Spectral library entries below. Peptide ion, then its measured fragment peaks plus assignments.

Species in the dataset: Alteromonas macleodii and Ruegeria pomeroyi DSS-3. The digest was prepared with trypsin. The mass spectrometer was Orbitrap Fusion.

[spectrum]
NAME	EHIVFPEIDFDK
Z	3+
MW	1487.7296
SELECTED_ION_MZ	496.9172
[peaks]
159.076 ... 26.1
173.092 ... 9.2
173.128 ... 15.3
175.119 ... 36.6
187.071 ... 25.6
191.117 ... 9.7
197.128 ... 9.2
199.108 ... 26.8 int. PE-CO
201.123 ... 24.9 int. ID-CO
215.138 ... 17.0
227.102 ... 48.8 int. PE
229.117 ... 15.1 int. ID
234.144 ... 17.3
235.107 ... 15.7 int. DF-CO
249.097 ... 38.5 b2-H2O
249.122 ... 22.6
262.139 ... 40.4 y2
263.102 ... 9.4 int. DF
267.108 ... 73.4 b2
277.117 ... 30.2
294.180 ... 20.9
362.182 ... 30.3 b3-H2O
365.218 ... 17.9
380.193 ... 100.0 b3
409.206 ... 50.7 y3
461.249 ... 17.8 b4-H2O
464.285 ... 16.1
479.262 ... 68.3 b4
488.283 ... 16.2
524.235 ... 38.3 y4
530.327 ... 21.8
593.330 ... 31.1
598.332 ... 17.3 a5
616.349 ... 23.2
626.330 ... 32.9 b5
637.319 ... 42.7 y5
651.864 ... 23.4
748.349 ... 19.4 y6-H2O
766.361 ... 23.0 y6
863.410 ... 18.9 y7
Probability correct: 99%

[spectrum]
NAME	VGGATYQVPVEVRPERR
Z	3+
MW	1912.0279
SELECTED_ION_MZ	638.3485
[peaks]
157.097 ... 23.2 b2
159.091 ... 7.1
169.133 ... 13.3
171.113 ... 21.2
175.119 ... 100.0 y1
183.112 ... 11.8
200.139 ... 11.9
214.118 ... 54.5 b3
230.076 ... 16.8
237.123 ... 16.1
257.160 ... 25.7
269.124 ... 24.6
300.155 ... 20.7
368.193 ... 15.6 b5-H2O
406.746 ... 14.0 y6^2
474.237 ... 40.4
560.321 ... 11.3 y9-H2O^2
560.823 ... 13.0 y9-H2O^2+i
561.317 ... 16.2
569.327 ... 92.9 y9^2
610.351 ... 13.0 y10-NH3^2
618.860 ... 32.9 y10^2
619.364 ... 37.5 y10^2+i
673.883 ... 11.8 y11-H2O^2
674.379 ... 29.7 y11-NH3^2
682.889 ... 67.6 y11^2
691.368 ... 18.9
755.910 ... 17.5 y12-NH3^2
764.421 ... 53.9 y12^2
793.398 ... 13.1
806.435 ... 20.0 y13-NH3^2
814.948 ... 47.5 y13^2
815.440 ... 46.9
850.406 ... 25.0
877.469 ... 40.5
879.485 ... 13.6
898.976 ... 16.6 y16-NH3^2
907.480 ... 26.8 y16^2
907.980 ... 38.1 y16^2+i
947.463 ... 59.2
Probability correct: 99%

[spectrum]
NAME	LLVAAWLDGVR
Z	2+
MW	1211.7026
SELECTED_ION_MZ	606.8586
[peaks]
158.092 ... 3.5 y1-NH3
159.091 ... 21.2 imm. W
171.113 ... 20.9 int. VA
175.119 ... 31.1 y1
183.149 ... 3.8
185.164 ... 10.9 int. LV-CO
186.087 ... 7.2
187.144 ... 3.7
197.128 ... 3.3
199.180 ... 92.0 a2
201.123 ... 8.1 int. LD-CO
211.143 ... 3.5
213.159 ... 9.6 int. LV
216.097 ... 7.5
217.135 ... 2.8
227.175 ... 100.0 b2
229.118 ... 2.8 int. LD
233.164 ... 7.0
242.149 ... 10.9 int. VAA
244.165 ... 10.4
256.164 ... 8.9
258.123 ... 6.4 int. AW
261.158 ... 3.4
284.196 ... 8.7 int. LVA
326.243 ... 15.7 b3
327.241 ... 6.8
329.159 ... 3.1 int. AAW
331.208 ... 73.2 y3
355.233 ... 3.5 int. LVAA
369.249 ... 3.6
397.278 ... 3.7 b4
416.226 ... 3.3
429.206 ... 3.5 y4-NH3
446.236 ... 14.1 y4
559.319 ... 29.9 y5
745.398 ... 50.8 y6
816.437 ... 60.6 y7
887.472 ... 91.3 y8
986.541 ... 73.7 y9
1099.617 ... 3.0 y10
Probability correct: 99%